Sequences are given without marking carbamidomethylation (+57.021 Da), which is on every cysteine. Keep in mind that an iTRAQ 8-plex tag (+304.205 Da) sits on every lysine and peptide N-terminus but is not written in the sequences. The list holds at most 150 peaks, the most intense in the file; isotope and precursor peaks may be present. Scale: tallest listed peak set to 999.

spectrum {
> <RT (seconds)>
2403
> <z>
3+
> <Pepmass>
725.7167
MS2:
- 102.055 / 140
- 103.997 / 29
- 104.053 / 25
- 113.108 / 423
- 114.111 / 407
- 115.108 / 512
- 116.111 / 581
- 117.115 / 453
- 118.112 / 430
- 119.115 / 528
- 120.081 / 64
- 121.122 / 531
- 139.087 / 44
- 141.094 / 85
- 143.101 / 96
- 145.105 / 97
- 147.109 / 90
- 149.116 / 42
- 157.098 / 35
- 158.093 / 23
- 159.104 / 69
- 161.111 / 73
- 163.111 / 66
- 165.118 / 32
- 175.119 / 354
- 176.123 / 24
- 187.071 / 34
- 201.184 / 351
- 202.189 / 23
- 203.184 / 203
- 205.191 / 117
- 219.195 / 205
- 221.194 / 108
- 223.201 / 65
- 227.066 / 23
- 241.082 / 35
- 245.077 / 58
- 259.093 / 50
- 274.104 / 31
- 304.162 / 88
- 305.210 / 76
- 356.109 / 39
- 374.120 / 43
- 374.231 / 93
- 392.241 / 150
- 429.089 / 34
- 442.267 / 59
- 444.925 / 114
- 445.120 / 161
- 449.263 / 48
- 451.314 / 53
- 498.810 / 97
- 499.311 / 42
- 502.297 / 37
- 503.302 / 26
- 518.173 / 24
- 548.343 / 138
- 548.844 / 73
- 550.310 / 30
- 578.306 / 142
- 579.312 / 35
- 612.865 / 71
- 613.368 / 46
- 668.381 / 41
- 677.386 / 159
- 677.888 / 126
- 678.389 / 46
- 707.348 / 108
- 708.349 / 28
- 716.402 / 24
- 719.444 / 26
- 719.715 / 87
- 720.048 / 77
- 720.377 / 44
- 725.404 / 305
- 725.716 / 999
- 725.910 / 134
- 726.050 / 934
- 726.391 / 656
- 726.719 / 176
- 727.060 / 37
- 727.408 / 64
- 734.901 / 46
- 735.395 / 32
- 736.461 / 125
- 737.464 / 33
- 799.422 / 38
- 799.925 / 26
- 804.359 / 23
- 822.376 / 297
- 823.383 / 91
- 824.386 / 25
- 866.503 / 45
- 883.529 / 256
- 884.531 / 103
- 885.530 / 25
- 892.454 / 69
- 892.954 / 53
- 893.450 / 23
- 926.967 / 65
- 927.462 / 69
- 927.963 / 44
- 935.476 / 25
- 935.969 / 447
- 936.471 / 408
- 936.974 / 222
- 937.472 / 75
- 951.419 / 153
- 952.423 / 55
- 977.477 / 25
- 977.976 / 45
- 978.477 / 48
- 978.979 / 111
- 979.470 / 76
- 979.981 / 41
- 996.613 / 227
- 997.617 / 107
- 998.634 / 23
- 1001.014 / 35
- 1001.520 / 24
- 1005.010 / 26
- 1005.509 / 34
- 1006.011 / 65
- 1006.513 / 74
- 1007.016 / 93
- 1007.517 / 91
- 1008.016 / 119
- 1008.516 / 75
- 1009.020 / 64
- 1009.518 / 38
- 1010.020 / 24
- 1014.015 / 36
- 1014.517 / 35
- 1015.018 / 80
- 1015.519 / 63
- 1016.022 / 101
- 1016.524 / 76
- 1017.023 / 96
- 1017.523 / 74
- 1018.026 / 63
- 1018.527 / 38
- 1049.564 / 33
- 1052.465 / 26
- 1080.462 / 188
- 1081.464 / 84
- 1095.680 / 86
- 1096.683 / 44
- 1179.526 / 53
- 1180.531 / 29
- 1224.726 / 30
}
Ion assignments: 175.119 y1 +R; 304.162 y2 +E; 736.461 y3 +K; 883.529 y4 +F; 442.267 y4^2+; 996.613 y5 +L; 498.810 y5^2+; 1095.680 y6 +V; 548.343 y6^2+; 1224.726 y7 +E; 612.865 y7^2+; 677.386 y8^2+ +E; 734.901 y9^2+ +D; 799.422 y10^2+ +E; 892.454 y12^2+ +GE; 392.241 b1 +S; 449.263 b2 +G; 578.306 b3 +E; 707.348 b4 +E; 822.376 b5 +D; 951.419 b6 +E; 1080.462 b7 +E; 1179.526 b8 +V; 1001.014 b12^2+; 158.093 y1-NH3; 866.503 y4-NH3; 668.381 y8-H2O^2+; 804.359 b5-H2O; 550.310 a3; 1052.465 a7; 719.715 parent-H2O^3+; 725.716 parent^3+; 187.071 internal-GE; 227.066 internal-ED-H2O; 241.082 internal-EE-H2O; 245.077 internal-ED; 259.093 internal-EE; 356.109 internal-EED-H2O; 374.120 internal-EED; 102.055 imm(E); 305.210 cleaved tag; 113.108 reporter; 114.111 reporter; 115.108 reporter; 116.111 reporter; 117.115 reporter; 118.112 reporter; 119.115 reporter; 121.122 reporter; 176.123 y1 isotope; 499.311 y5^2+ isotope; 548.844 y6^2+ isotope; 579.312 b3 isotope; 613.368 y7^2+ isotope; 677.888 y8^2+ isotope; 678.389 y8^2+ 2nd isotope; 708.349 b4 isotope; 720.048 parent-H2O^3+ isotope; 720.377 parent-H2O^3+ 2nd isotope; 726.050 parent^3+ isotope; 726.391 parent^3+ 2nd isotope; 726.719 parent^3+ 3rd isotope; 735.395 y9^2+ isotope; 737.464 y3 isotope; 799.925 y10^2+ isotope; 823.383 b5 isotope; 824.386 b5 2nd isotope; 884.531 y4 isotope; 885.530 y4 2nd isotope; 892.954 y12^2+ isotope; 893.450 y12^2+ 2nd isotope; 952.423 b6 isotope; 997.617 y5 isotope; 998.634 y5 2nd isotope; 1001.520 b12^2+ isotope; 1081.464 b7 isotope; 1096.683 y6 isotope; 1180.531 b8 isotope
Proposed sequence: SGEEDEEVLFKER
Reliability: secure, 99%
Modified residues: only the fixed ones | Molecular formula: C80[13C]14H151N23[15N]2O33 | Calculated monoisotopic mass: 2174.1317 Da | Mass error: -1.6 ppm | Intensity explained: 65% | Bonds covered: 12 of 12 | Measured neutral mass: 2174.128 Da

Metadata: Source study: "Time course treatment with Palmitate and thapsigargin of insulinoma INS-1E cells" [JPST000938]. Material from Rattus rattus was analysed. Sample details: material: INS-1E insulinoma cells; strain: INS-1E. The protein sample was treated with trypsin for digestion. Spectra were acquired by HCD fragmentation; the instrument was LTQ Orbitrap Velos.